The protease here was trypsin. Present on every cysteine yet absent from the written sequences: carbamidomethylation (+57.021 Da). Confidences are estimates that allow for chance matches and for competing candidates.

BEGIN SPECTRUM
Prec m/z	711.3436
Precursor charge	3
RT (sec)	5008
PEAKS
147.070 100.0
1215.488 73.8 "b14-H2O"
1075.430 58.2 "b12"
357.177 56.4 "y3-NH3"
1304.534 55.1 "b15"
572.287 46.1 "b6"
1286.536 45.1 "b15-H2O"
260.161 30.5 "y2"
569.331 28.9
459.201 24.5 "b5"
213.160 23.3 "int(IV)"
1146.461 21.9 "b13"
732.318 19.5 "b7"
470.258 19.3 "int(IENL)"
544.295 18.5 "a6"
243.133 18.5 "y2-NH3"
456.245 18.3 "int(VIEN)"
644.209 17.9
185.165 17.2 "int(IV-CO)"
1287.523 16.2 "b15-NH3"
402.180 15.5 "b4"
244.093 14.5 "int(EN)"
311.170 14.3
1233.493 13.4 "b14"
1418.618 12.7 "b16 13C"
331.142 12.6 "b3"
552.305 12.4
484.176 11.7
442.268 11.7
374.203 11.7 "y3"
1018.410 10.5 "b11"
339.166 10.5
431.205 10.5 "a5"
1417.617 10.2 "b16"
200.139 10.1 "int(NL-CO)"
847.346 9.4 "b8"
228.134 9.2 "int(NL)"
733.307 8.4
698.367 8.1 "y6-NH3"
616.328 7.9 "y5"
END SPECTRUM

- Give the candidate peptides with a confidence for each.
  IGCAGICN[+0.9840]GGGGASAIVIENLQ
Estimated probability: 98%
Other contenders: none found

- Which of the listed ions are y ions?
  y2, y3 and y5.